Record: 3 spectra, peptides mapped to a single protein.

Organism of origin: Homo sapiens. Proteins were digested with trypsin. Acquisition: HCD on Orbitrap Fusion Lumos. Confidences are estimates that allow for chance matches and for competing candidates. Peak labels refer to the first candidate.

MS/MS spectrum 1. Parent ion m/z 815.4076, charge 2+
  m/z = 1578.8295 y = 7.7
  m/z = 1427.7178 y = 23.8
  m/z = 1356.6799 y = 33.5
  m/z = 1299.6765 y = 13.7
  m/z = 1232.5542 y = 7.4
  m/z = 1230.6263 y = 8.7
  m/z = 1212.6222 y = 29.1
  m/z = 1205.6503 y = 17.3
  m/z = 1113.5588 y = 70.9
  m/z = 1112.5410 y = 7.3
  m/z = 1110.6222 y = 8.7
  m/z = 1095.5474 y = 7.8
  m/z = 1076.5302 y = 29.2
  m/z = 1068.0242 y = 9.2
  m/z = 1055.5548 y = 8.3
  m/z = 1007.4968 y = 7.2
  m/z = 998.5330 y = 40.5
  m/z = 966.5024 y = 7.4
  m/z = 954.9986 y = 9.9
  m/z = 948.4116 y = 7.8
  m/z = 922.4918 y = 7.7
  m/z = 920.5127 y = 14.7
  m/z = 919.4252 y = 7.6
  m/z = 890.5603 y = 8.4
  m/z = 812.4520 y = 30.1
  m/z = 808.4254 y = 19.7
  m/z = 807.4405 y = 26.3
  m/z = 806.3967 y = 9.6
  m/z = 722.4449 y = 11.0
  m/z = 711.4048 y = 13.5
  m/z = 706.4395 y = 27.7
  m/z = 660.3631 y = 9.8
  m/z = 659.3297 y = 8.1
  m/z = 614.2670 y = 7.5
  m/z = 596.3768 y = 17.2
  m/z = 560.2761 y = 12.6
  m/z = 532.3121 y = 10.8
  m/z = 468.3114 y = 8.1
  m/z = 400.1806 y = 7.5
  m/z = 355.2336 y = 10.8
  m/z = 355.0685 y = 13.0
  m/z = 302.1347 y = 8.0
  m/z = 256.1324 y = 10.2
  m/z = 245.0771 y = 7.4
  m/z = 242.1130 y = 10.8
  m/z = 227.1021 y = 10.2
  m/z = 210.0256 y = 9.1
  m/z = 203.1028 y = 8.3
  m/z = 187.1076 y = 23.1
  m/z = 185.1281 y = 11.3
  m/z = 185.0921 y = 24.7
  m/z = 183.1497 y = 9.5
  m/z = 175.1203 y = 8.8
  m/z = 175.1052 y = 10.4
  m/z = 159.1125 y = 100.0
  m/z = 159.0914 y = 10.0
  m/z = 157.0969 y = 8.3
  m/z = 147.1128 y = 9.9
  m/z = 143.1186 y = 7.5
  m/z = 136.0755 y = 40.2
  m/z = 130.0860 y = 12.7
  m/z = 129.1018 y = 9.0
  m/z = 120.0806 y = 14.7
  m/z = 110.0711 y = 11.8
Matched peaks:
y1	185.13
y3	355.23
y5	596.38
y6	711.40
y7	812.45
y8	998.53
y9	1113.56
y10	1212.62
y12	1356.68
y13	1427.72
b2	203.10
b9	919.43
y9-H2O	1095.55
b2-H2O	185.09
b3-H2O	256.13
b5-H2O	400.18
int(SV-CO)	159.11
int(SV)	187.11
int(SVD)	302.13
imm(W)	159.09
Suggested sequence: TTAGSVDWTDQLGLR(+10.01), very high

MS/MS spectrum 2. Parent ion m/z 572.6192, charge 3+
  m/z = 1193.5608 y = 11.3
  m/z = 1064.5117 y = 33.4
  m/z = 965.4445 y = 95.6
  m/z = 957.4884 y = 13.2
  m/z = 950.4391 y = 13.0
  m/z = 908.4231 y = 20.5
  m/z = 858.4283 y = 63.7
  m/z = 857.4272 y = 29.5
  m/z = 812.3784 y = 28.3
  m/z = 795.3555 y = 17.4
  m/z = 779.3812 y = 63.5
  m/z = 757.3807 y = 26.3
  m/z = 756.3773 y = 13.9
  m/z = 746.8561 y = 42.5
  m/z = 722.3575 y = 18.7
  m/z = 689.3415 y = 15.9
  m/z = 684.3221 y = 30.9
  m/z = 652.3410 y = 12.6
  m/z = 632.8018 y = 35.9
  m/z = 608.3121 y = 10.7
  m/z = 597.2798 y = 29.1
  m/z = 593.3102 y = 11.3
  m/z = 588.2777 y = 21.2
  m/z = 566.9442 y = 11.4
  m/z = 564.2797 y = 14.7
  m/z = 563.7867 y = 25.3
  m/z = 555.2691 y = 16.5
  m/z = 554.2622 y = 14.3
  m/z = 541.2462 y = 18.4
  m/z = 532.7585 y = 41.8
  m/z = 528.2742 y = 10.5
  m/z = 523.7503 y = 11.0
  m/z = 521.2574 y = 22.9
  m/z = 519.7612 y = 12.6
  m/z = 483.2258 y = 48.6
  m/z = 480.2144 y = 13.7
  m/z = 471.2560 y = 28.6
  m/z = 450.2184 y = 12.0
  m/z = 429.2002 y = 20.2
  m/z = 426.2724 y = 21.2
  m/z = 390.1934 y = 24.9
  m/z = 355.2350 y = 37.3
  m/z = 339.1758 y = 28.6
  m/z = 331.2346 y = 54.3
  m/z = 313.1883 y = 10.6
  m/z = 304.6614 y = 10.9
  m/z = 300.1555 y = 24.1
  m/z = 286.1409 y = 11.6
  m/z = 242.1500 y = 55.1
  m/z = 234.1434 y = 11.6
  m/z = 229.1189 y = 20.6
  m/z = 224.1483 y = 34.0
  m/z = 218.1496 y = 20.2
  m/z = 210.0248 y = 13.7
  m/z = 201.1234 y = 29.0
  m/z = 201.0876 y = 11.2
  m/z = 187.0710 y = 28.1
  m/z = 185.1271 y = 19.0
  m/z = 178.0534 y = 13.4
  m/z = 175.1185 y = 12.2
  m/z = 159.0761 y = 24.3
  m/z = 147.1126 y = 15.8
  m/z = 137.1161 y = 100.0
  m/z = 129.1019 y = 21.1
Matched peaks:
y1	185.13
y4	471.26
y5	608.31
y5++	304.66
y7	722.36
y8	779.38
y8++	390.19
y9	908.42
y10	965.44
y10++	483.23
y11	1064.51
y11++	532.76
y12	1193.56
y12++	597.28
y13++	632.80
y14++	689.34
y15++	746.86
b2	224.15
b3	339.18
b6	652.34
y11-H2O++	523.75
y12-H2O++	588.28
prec-NH3+++	566.94
prec++	858.43
int(GE-CO)	159.08
int(GE)	187.07
int(AE)	201.09
int(DL-CO)	201.12
int(DL)	229.12
int(EVG)	286.14
int(DLA)	300.16
int(DLAE)	429.20
Suggested sequence: SK(+8.01)DLAEVGEGGGHSQAR(+10.01), very high

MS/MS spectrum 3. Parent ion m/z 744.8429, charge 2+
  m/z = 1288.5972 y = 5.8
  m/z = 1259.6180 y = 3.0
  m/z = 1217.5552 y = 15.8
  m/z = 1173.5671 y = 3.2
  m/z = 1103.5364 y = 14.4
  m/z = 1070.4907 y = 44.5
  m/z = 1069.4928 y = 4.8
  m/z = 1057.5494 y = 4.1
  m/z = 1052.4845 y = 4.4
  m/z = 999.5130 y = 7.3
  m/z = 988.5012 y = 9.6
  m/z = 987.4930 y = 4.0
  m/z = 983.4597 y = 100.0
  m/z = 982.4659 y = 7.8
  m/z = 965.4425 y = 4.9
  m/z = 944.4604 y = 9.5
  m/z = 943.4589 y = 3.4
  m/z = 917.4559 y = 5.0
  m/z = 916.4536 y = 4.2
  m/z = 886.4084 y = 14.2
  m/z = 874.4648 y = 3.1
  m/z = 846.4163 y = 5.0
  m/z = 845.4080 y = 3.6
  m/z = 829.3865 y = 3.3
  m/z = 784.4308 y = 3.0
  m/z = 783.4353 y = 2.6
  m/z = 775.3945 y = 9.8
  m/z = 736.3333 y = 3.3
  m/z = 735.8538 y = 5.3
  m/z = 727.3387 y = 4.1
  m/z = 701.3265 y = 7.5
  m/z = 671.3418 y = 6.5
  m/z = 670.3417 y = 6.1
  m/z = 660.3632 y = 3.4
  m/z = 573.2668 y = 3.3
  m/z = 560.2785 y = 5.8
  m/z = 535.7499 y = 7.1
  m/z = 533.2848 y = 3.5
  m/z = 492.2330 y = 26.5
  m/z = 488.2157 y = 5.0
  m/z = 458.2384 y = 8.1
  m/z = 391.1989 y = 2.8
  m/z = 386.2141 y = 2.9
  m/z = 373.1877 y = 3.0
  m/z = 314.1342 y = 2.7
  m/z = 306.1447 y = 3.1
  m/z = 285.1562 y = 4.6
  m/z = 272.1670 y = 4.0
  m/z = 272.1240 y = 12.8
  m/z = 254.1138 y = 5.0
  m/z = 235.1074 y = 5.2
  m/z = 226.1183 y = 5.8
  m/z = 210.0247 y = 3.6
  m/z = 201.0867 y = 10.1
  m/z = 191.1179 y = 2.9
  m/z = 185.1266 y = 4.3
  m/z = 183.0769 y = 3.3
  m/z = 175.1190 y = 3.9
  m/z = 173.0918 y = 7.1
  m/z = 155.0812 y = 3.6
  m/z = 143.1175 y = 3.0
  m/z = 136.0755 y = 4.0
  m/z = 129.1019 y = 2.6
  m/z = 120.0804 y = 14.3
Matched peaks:
y1	185.13
y3	458.24
y4	573.27
y5	701.33
y6	829.39
y7	886.41
y8	983.46
y8++	492.23
y9	1070.49
y9++	535.75
y10	1217.56
y11	1288.60
b2	201.09
b3	272.12
y8-H2O	965.44
y9-H2O	1052.48
b2-H2O	183.08
b3-H2O	254.11
b5-H2O	488.22
a2	173.09
prec-NH3++	736.33
int(PG)	155.08
int(FS)	235.11
int(AFS)	306.14
imm(F)	120.08
Suggested sequence: EAAFSPGQQDWSR(+10.01), very high

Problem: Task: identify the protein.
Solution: 182 kDa tankyrase-1-binding protein (TNKS1BP1, Q9C0C2).